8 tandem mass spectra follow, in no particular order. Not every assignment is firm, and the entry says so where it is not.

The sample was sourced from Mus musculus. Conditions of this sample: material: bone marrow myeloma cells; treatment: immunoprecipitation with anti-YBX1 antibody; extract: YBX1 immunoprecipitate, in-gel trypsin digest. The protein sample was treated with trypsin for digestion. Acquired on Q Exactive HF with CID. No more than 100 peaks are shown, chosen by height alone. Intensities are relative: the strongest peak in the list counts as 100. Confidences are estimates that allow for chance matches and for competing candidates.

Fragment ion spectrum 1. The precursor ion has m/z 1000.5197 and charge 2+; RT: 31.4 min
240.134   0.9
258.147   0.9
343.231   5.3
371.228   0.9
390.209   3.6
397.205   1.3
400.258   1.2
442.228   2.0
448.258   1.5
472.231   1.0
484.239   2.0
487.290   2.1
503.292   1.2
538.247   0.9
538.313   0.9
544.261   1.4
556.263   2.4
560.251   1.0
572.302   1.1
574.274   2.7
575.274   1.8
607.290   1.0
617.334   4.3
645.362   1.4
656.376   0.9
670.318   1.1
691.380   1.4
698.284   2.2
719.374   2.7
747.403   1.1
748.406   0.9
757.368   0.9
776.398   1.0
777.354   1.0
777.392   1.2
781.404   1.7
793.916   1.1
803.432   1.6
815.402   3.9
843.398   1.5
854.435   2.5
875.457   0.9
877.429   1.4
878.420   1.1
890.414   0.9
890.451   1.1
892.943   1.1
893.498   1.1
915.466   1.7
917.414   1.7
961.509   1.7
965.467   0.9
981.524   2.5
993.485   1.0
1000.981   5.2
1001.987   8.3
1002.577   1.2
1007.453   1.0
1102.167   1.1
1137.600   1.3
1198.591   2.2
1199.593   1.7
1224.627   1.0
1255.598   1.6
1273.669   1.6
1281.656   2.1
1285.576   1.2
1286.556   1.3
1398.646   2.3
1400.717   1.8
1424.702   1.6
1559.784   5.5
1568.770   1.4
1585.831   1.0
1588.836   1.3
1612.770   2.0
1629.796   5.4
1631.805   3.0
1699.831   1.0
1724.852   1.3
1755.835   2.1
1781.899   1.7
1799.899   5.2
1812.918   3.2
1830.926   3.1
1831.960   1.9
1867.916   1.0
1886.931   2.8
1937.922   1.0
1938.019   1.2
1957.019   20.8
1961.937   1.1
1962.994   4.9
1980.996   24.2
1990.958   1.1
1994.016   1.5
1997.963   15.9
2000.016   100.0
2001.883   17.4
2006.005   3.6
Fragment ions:
| m/z | ion |
|---|---|
| 390.209 | y(4) |
| 503.292 | y(5) |
| 617.334 | y(6) |
| 1137.600 | y(10) |
| 1224.627 | y(11) |
| 1281.656 | y(12) |
| 1629.796 | y(16) |
| 815.402 | y(16)++ |
| 1799.899 | y(18) |
| 1886.931 | y(19) |
| 258.147 | b(3) |
| 371.228 | b(4) |
| 572.302 | b(7) |
| 719.374 | b(8) |
| 776.398 | b(9) |
| 1724.852 | b(18) |
| 1612.770 | y(16)-NH3 |
| 1781.899 | y(18)-H2O |
| 240.134 | b(3)-H2O |
| 343.231 | a(4) |
| 691.380 | a(8) |
| 2000.016 | prec |
Call: ISGIGSGFGSR[Deamidated]SLYNLGGTR
Confidence: 0.35
Also possible: anything else - 0.65

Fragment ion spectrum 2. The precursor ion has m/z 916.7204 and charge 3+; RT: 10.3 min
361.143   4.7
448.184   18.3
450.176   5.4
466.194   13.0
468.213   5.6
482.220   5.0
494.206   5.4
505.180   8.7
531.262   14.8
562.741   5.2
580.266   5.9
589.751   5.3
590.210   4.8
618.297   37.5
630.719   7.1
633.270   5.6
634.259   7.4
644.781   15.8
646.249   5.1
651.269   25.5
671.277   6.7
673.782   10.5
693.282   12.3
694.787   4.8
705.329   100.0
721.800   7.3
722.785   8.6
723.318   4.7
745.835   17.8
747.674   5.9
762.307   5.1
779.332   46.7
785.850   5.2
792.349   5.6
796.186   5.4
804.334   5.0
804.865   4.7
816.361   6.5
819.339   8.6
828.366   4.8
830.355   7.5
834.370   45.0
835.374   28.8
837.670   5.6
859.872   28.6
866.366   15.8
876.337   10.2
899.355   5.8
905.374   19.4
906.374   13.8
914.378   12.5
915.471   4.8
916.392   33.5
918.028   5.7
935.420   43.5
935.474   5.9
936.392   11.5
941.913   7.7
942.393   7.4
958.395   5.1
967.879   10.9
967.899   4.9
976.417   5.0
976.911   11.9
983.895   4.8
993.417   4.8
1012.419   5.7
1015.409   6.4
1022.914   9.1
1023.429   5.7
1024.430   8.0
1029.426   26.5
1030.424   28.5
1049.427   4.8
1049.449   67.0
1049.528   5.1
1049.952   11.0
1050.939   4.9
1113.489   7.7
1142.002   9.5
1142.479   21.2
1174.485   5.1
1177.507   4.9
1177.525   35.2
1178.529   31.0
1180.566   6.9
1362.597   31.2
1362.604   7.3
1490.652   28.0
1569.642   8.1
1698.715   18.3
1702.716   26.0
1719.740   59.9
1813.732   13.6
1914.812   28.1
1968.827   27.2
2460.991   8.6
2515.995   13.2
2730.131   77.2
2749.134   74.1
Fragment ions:
| m/z | ion |
|---|---|
| 531.262 | y(6) |
| 618.297 | y(7) |
| 705.329 | y(8) |
| 834.370 | y(9) |
| 935.420 | y(10) |
| 468.213 | y(10)++ |
| 1049.449 | y(11) |
| 1177.525 | y(12) |
| 1362.597 | y(14) |
| 1490.652 | y(15) |
| 745.835 | y(15)++ |
| 859.872 | y(17)++ |
| 1968.827 | y(19) |
| 466.194 | b(4) |
| 651.269 | b(6) |
| 779.332 | b(7) |
| 866.366 | b(8) |
| 1029.426 | b(9) |
| 1698.715 | b(15) |
| 816.361 | y(9)-H2O |
| 580.266 | y(12)-H2O++ |
| 644.781 | y(13)-NH3++ |
| 976.417 | y(19)-NH3++ |
| 448.184 | b(4)-H2O |
| 633.270 | b(6)-H2O |
| 762.307 | b(7)-NH3 |
| 916.392 | prec+++ |
| 835.374 | y(9) isotope |
| 976.911 | y(19)-NH3++ isotope |
| 1030.424 | b(9) isotope |
| 1178.529 | y(12) isotope |
Call: QSSYGQQSYNNQGQQNTESSGGQGGR selected as M+1
Confidence: 0.75
Also possible: QSSYGQQSYNN[Deamidated]QGQQNTESSGGQGGR - 0.10; anything else - 0.15

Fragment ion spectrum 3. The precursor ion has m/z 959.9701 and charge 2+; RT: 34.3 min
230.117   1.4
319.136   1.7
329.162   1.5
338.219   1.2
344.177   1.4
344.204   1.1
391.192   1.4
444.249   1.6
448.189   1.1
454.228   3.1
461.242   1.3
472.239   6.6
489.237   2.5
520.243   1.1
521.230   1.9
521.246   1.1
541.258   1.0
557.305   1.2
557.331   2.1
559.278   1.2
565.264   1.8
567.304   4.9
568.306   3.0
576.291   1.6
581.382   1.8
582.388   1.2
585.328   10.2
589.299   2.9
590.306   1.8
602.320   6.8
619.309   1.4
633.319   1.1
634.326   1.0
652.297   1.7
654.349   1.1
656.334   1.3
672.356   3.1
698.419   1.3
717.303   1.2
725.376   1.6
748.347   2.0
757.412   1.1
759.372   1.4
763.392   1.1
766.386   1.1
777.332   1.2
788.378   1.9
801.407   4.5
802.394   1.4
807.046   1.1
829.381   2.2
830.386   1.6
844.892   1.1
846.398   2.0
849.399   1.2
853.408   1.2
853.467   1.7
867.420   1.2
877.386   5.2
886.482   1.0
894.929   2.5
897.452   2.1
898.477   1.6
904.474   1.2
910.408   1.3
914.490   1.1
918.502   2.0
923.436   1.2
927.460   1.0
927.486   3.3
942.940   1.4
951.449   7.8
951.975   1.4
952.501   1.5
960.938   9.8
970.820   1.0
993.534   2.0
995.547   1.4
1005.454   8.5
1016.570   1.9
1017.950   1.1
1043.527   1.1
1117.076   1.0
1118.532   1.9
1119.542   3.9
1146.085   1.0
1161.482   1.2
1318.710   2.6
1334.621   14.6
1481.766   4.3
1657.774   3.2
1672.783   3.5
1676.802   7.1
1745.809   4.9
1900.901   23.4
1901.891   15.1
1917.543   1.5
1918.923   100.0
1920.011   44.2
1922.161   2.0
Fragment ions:
| m/z | ion |
|---|---|
| 391.192 | y(3) |
| 520.243 | y(4) |
| 633.319 | y(5) |
| 748.347 | y(6) |
| 877.386 | y(7) |
| 1005.454 | y(8) |
| 1118.532 | y(9) |
| 1334.621 | y(11) |
| 788.378 | y(13)++ |
| 1676.802 | y(14) |
| 344.177 | b(3) |
| 472.239 | b(4) |
| 585.328 | b(5) |
| 672.356 | b(6) |
| 801.407 | b(7) |
| 914.490 | b(8) |
| 454.228 | b(4)-H2O |
| 567.304 | b(5)-H2O |
| 654.349 | b(6)-H2O |
| 897.452 | b(8)-NH3 |
| 444.249 | a(4) |
| 557.331 | a(5) |
| 886.482 | a(8) |
| 951.449 | prec-NH3++ |
| 1918.923 | prec |
| 568.306 | b(5)-H2O isotope |
Call: LETQISELQEDLESER
Confidence: 0.99
Also possible: none

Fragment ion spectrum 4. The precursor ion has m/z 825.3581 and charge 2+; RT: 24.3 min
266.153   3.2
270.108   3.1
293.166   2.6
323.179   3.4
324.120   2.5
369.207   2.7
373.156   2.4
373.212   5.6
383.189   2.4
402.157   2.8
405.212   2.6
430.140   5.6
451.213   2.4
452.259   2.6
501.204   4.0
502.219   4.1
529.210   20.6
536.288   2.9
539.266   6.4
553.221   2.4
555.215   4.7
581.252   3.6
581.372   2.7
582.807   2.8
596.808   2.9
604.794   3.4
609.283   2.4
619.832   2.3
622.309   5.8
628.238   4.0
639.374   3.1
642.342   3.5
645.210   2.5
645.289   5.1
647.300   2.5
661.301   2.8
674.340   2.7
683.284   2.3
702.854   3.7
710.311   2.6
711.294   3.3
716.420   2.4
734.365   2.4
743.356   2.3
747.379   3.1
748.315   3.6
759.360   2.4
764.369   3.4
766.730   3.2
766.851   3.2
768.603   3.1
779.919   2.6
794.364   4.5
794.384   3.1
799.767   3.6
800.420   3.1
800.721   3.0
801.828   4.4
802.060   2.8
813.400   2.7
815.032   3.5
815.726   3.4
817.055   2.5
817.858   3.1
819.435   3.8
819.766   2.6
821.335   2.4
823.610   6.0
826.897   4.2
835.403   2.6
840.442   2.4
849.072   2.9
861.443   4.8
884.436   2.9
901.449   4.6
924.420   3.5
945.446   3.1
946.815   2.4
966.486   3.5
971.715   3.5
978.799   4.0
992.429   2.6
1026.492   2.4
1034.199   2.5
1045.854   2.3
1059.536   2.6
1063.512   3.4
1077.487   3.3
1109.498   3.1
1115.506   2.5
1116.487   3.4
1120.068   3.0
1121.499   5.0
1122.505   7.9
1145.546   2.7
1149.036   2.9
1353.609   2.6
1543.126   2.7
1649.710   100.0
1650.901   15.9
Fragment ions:
| m/z | ion |
|---|---|
| 622.309 | y(4) |
| 794.364 | y(6) |
| 1121.499 | y(9) |
| 748.315 | y(12)++ |
| 270.108 | b(3) |
| 430.140 | b(4) |
| 529.210 | b(5) |
| 1649.710 | prec |
Call: PGDC[Carbamidomethyl]VPTEGDYHFR
Confidence: 0.65
Also possible: anything else - 0.35

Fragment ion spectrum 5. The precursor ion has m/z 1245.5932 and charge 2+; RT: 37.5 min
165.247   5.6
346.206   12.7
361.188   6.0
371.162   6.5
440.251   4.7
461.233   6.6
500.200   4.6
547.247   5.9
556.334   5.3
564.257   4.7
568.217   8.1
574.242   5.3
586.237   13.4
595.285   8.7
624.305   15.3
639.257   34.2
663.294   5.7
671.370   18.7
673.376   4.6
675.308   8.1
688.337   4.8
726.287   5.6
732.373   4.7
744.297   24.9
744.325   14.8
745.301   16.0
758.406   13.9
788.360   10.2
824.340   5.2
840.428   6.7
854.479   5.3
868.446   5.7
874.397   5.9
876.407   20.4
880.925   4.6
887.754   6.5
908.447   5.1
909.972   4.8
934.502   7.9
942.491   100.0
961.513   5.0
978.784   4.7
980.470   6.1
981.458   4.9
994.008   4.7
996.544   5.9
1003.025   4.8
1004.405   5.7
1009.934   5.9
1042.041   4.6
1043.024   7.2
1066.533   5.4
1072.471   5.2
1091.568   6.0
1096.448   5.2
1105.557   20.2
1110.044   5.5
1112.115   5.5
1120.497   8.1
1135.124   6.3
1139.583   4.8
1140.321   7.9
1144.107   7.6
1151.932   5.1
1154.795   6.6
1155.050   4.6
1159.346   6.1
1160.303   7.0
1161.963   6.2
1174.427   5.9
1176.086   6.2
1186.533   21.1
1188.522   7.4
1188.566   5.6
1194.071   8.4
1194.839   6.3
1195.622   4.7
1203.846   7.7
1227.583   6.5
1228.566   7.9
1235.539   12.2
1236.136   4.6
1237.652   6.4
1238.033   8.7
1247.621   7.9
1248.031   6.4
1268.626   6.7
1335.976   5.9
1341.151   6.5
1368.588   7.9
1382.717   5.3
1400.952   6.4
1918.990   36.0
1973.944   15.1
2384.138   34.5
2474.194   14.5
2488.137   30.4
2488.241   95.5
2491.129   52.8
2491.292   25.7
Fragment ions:
| m/z | ion |
|---|---|
| 346.206 | y(4) |
| 461.233 | y(5) |
| 671.370 | y(7) |
| 758.406 | y(8) |
| 942.491 | y(10) |
| 1105.557 | y(11) |
| 1268.626 | y(12) |
| 908.447 | y(17)++ |
| 1973.944 | y(19) |
| 586.237 | b(5)-NH3 |
| 744.297 | b(7)-NH3 |
| 1004.405 | b(9)-NH3 |
| 624.305 | internal PYSLY |
| 745.301 | b(7)-NH3 isotope |
Call: C[Carbamidomethyl]QVQSASPYSLYYPSSPLDAAGK selected as M+1
Confidence: 0.70
Also possible: C[Carbamidomethyl]Q[Deamidated]VQSASPYSLYYPSSPLDAAGK - 0.15; C[Carbamidomethyl]QVQ[Deamidated]SASPYSLYYPSSPLDAAGK - 0.05
Either deamidation, or the instrument picked a heavier isotope.

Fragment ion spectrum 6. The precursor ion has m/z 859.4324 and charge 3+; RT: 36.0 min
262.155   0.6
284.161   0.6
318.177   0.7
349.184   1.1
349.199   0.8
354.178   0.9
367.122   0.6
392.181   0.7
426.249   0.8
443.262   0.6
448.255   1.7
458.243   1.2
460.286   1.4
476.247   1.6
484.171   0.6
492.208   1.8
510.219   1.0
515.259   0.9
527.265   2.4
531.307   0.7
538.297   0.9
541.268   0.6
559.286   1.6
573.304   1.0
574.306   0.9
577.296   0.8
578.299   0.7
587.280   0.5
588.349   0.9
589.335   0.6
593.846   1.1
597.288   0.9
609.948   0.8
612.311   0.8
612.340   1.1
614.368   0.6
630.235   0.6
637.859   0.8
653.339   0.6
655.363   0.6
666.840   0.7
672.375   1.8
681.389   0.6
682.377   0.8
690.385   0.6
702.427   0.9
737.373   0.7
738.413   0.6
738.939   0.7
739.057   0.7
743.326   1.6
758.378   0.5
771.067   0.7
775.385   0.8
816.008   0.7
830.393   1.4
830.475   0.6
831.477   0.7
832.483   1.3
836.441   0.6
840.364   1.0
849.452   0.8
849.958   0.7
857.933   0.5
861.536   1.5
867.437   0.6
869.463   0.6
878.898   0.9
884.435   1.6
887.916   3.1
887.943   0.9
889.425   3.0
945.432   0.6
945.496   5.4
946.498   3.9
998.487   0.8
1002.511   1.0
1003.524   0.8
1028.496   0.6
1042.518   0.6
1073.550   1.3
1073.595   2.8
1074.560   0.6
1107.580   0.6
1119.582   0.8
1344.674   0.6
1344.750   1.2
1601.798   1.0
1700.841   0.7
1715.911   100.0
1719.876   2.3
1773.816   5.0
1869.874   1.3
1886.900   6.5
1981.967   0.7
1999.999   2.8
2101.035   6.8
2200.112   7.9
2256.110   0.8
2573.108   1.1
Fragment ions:
| m/z | ion |
|---|---|
| 262.155 | y(2) |
| 527.265 | y(4) |
| 775.385 | y(6) |
| 889.425 | y(7) |
| 1002.511 | y(8) |
| 1073.550 | y(9) |
| 1344.674 | y(12) |
| 1601.798 | y(14) |
| 1773.816 | y(16) |
| 1886.900 | y(17) |
| 1999.999 | y(18) |
| 2101.035 | y(19) |
| 2200.112 | y(20) |
| 476.247 | b(5) |
| 577.296 | b(6) |
| 690.385 | b(7) |
| 878.898 | y(16)-NH3++ |
| 1869.874 | y(17)-NH3 |
| 1981.967 | y(18)-H2O |
| 1042.518 | y(19)-NH3++ |
| 458.243 | b(5)-H2O |
| 559.286 | b(6)-H2O |
| 672.375 | b(7)-H2O |
| 448.255 | a(5) |
| 1074.560 | y(9) isotope |
Call: GTAFVTLLN[Deamidated]GEQAEAAINTFHQSR
Confidence: 0.55
Also possible: GTAFVTLLNGEQ[Deamidated]AEAAINTFHQSR - 0.30; anything else - 0.15
The site of the modification is ambiguous.

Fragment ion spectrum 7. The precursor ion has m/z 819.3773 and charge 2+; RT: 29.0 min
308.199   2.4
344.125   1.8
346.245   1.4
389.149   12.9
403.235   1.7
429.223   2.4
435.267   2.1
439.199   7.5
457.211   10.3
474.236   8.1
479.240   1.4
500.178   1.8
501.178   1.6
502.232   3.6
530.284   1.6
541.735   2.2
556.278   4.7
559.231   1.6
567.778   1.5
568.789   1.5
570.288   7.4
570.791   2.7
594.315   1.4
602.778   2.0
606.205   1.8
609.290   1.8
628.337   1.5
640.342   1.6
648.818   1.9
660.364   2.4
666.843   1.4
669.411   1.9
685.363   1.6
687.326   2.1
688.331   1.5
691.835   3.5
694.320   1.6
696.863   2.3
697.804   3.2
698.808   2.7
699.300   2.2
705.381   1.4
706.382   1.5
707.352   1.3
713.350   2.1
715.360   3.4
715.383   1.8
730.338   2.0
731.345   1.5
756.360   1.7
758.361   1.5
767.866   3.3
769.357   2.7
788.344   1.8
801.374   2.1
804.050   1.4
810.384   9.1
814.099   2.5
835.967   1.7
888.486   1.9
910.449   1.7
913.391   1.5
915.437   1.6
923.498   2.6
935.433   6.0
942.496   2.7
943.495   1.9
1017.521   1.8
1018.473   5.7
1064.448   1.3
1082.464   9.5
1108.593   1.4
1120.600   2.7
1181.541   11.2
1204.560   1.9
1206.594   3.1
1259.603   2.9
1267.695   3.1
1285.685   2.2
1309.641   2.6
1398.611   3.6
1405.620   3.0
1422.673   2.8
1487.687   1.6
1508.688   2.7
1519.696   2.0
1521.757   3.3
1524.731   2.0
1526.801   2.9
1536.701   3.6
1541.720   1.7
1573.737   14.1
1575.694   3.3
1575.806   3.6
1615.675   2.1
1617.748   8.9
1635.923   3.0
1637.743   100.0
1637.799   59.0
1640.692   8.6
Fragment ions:
| m/z | ion |
|---|---|
| 346.245 | y(3) |
| 705.381 | y(6) |
| 935.433 | y(8) |
| 1082.464 | y(9) |
| 541.735 | y(9)++ |
| 1181.541 | y(10) |
| 344.125 | b(3) |
| 457.211 | b(4) |
| 556.278 | b(5) |
| 1018.473 | y(9)-CH4SO |
| 1064.448 | y(9)-H2O |
| 439.199 | b(4)-H2O |
| 810.384 | prec-H2O++ |
| 1637.743 | prec |
Call: C[Pyro-carbamidomethyl]LSLVM[Oxidation]DDETEAKK
Confidence: 0.30
Also possible: anything else - 0.70

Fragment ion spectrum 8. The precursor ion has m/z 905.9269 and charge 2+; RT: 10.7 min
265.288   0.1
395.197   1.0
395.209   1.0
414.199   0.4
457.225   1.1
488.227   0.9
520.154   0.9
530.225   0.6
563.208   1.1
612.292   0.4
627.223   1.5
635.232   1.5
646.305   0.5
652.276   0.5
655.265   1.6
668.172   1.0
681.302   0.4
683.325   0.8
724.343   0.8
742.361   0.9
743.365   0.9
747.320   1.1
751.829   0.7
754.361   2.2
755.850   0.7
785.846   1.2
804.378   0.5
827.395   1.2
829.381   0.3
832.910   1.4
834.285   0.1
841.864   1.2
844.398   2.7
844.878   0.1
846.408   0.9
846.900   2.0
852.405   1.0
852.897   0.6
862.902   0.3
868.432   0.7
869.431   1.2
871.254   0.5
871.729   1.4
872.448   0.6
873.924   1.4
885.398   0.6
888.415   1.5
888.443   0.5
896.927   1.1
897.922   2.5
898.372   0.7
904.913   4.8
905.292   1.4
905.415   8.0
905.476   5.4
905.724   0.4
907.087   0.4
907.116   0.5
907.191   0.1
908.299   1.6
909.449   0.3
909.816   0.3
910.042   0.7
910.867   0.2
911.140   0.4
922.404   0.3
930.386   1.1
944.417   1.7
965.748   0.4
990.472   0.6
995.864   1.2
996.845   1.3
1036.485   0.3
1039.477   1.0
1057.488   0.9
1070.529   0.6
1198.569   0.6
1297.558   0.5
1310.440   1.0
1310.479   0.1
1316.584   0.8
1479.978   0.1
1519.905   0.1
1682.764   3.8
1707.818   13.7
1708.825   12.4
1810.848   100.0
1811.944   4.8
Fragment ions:
| m/z | ion |
|---|---|
| 612.292 | y(4) |
| 683.325 | y(5) |
| 754.361 | y(6) |
| 1198.569 | y(10) |
| 1682.764 | y(14) |
| 841.864 | y(14)++ |
| 395.197 | b(3) |
| 742.361 | b(6) |
| 829.381 | b(7) |
| 944.417 | b(8) |
| 1057.488 | b(9) |
| 724.343 | b(6)-H2O |
| 1039.477 | b(9)-H2O |
| 896.927 | prec-H2O++ |
| 1810.848 | prec |
| 743.365 | b(6) isotope |
Call: KHEAFESDLAAH[Carbamidomethyl]QDR
Confidence: 0.30
Also possible: KHEAFESDLAAHQD[Carbamidomethyl]R - 0.10; anything else - 0.60
The site of the modification is ambiguous.